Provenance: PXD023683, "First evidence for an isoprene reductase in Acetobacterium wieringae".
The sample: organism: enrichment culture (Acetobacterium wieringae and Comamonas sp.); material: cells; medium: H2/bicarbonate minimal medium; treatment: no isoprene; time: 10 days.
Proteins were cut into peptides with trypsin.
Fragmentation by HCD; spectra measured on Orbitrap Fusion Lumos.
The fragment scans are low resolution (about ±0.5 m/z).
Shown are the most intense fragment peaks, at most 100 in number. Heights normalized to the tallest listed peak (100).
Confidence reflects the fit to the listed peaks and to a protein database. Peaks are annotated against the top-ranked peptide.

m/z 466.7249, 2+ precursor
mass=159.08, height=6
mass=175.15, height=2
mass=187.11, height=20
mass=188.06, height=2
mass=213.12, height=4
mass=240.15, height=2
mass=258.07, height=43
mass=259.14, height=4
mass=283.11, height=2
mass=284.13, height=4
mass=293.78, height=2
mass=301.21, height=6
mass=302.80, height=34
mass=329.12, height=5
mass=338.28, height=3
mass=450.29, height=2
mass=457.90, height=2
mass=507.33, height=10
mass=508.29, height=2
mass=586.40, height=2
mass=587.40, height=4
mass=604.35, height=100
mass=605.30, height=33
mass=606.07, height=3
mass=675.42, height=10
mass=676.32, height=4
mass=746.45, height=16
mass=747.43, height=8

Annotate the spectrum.
604.35 y5 | 258.07 b3 | 302.80 y5++ | 605.30 y5 13C | 187.11 b2 | 746.45 y7 | 675.42 y6 | 747.43 y7 13C | 159.08 a2 | 301.21 a4 | 587.40 y5-NH3 | 676.32 y6 13C | 338.28 y6++ | 457.90 precursor-H2O++ | 175.15 y1 | 240.15 b3-H2O

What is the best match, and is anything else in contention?
ADAAEQTAR
Estimated probability: 99%

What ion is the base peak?
m/z 604.35 is assigned as y5, that is, the last 5 residues (EQTAR), charge 1+.

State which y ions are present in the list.
y1, y5, y6 and y7.